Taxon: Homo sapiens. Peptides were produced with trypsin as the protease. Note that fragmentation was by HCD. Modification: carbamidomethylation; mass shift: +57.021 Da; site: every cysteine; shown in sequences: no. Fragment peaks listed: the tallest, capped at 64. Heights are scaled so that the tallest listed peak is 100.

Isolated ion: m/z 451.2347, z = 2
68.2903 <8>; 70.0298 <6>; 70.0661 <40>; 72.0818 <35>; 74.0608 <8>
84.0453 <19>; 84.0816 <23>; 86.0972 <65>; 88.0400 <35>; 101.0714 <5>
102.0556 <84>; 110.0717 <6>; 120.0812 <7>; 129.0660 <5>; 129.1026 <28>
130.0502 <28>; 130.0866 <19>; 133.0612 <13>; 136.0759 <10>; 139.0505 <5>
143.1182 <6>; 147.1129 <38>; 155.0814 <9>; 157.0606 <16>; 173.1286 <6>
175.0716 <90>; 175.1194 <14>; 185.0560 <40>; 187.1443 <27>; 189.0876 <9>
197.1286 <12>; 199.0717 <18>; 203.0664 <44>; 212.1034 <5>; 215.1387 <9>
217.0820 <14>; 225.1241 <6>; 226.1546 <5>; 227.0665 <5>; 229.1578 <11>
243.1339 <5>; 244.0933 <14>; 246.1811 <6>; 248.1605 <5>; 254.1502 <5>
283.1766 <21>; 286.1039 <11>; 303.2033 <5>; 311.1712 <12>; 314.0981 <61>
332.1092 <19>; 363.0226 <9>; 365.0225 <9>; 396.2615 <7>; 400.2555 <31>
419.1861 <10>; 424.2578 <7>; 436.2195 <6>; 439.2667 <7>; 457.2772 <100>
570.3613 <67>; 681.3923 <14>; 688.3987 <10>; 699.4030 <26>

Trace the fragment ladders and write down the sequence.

The precursor appears at m/z 451.2347 with charge 2+; its neutral mass is 900.455 Da.

y ions, from the C-terminus, starting at water plus a proton (19.018):
y1 147.1129: +128.0951 = K
y2 246.1811: +99.0682 = V
y3 303.2033: +57.0222 = G
y4 400.2555: +97.0522 = P
y5 457.2772: +57.0217 = G
y6 570.3613: +113.0841 = L/I
y7 699.4030: +129.0417 = E
Mass difference, last y ion to MH+: 202.06 = possibly A + M, or D + S (order not shown)

The b series goes from the N-terminus, and its starting value is a proton (1.007):
b2 203.0664: +202.0591 = possibly A + M, or D + S (order not shown)
b3 332.1092: +129.0428 = E

From these steps alone: [202.0591 Da]ELGPGVK. Read L as L or I.

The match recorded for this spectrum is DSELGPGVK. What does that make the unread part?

DS weighs 202.059, for the gap of 202.0591.
The whole peptide comes to 900.455 Da, against 900.455 measured.

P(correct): 0.99
Matched peaks: 457.2772 is y(5), 175.0716 is a(2), 102.0556 is imm(E), 570.3613 is y(6), 86.0972 is imm(L/I), 314.0981 is b(3)-H2O, 203.0664 is b(2), 185.0560 is b(2)-H2O, 70.0661 is imm(P), 147.1129 is y(1), 88.0400 is a(1), 72.0818 is imm(V), 400.2555 is y(4), 129.1026 is y(1)-H2O, 699.4030 is y(7), 84.0816 is imm(K-NH3), 332.1092 is b(3), 130.0866 is y(1)-NH3, 84.0453 is imm(E-H2O), 199.0717 is int SE-H2O, 217.0820 is int SE, 681.3923 is y(7)-H2O, 311.1712 is int GPGV, 229.1578 is y(2)-NH3, 155.0814 is int GP, 189.0876 is int SE-CO, 215.1387 is int EL-CO, 225.1241 is int EL-H2O, 246.1811 is y(2), 254.1502 is int PGV, 212.1034 is int GPG, 243.1339 is int EL, 303.2033 is y(3)